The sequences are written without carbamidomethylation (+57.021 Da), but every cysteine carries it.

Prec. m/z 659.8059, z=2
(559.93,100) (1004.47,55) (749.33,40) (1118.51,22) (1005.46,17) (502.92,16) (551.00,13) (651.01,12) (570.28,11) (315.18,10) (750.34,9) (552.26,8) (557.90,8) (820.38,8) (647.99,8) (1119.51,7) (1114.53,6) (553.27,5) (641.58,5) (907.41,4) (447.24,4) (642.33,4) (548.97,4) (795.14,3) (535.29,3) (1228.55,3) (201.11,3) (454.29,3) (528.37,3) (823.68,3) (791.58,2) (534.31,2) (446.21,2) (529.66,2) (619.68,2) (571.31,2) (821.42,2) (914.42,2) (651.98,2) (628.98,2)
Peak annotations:
| m/z | ion |
|---|---|
| 201.11 | b2 |
| 315.18 | b3 |
| 454.29 | y7^2+ |
| 502.92 | y8^2+ |
| 551.00 | y9-18^2+ |
| 552.26 | b6-18 |
| 557.90 | b10^2+ |
| 559.93 | y9^2+ |
| 570.28 | b6 |
| 571.31 | b6 M+1 |
| 651.01 | p-18^2+ |
| 749.33 | y5 |
| 750.34 | y5 M+1 |
| 820.38 | y6 |
| 821.42 | y6 M+1 |
| 907.41 | y7 |
| 1004.47 | y8 |
| 1005.46 | y8 M+1 |
| 1114.53 | b10 |
| 1118.51 | y9 |
| 1119.51 | y9 M+1 |
Peptide call: TVNPSAPRCMW
Match confidence: 0.99
Could also be: none
Mods: only the fixed ones
Error: +1.1 ppm
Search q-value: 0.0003
Neutral mass: 1317.597 Da
Residues whose order the peaks leave open: T1-V2, P7-M10

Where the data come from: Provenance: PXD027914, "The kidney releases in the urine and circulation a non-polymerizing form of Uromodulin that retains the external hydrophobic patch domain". The sample analysed here came from Homo sapiens. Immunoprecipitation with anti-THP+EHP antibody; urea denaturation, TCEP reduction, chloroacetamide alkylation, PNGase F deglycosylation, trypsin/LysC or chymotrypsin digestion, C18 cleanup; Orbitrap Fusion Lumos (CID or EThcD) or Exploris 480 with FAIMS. Experimental condition: method: Orbitrap Fusion Lumos, chymotrypsin digest, CID. The peptides result from digestion with chymotrypsin. The experiment used CID for fragmentation. Expect fragment mass errors of up to 0.5 m/z.